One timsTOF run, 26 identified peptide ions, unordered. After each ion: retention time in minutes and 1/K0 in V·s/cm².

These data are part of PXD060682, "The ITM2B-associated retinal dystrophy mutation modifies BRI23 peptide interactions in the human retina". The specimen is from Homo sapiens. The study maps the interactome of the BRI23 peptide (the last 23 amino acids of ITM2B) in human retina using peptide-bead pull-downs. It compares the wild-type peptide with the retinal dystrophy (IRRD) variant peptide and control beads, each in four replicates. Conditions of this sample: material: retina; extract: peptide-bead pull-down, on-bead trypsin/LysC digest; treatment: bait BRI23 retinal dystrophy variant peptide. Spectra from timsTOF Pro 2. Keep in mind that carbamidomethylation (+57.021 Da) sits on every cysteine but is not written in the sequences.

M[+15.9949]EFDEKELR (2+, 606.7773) RT 18.2 min; 1/K0 = 0.930
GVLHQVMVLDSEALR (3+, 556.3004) RT 33.6 min; 1/K0 = 0.845
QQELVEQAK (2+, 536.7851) RT 9.2 min; 1/K0 = 0.868
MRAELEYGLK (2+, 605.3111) RT 18.7 min; 1/K0 = 0.944
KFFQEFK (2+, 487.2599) RT 18.5 min; 1/K0 = 0.843
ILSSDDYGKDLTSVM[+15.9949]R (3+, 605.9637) RT 29.5 min; 1/K0 = 0.901
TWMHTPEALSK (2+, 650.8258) RT 19.5 min; 1/K0 = 0.965
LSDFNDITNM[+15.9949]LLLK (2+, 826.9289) RT 39.6 min; 1/K0 = 1.078
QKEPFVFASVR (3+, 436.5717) RT 26.2 min; 1/K0 = 0.811
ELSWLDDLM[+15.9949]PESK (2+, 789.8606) RT 38.0 min; 1/K0 = 1.043
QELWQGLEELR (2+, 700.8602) RT 37.5 min; 1/K0 = 0.994
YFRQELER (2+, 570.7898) RT 11.6 min; 1/K0 = 0.909
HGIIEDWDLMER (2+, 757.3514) RT 33.7 min; 1/K0 = 1.037
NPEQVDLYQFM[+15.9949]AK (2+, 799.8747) RT 29.3 min; 1/K0 = 1.062
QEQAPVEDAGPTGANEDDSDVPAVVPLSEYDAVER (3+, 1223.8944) RT 35.0 min; 1/K0 = 1.184
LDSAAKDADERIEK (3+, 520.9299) RT 8.9 min; 1/K0 = 0.807
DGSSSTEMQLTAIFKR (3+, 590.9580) RT 35.2 min; 1/K0 = 0.846
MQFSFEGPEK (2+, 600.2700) RT 27.5 min; 1/K0 = 0.892
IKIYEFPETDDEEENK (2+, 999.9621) RT 25.4 min; 1/K0 = 1.168
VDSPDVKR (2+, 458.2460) RT 5.9 min; 1/K0 = 0.800
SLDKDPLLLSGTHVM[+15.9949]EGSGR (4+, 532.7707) RT 28.5 min; 1/K0 = 0.887
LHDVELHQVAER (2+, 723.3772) RT 12.3 min; 1/K0 = 1.045
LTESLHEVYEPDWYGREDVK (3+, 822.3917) RT 27.6 min; 1/K0 = 0.996
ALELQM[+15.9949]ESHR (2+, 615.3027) RT 16.9 min; 1/K0 = 0.935
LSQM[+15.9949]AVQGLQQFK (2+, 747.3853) RT 24.9 min; 1/K0 = 1.024
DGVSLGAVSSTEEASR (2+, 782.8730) RT 20.3 min; 1/K0 = 1.036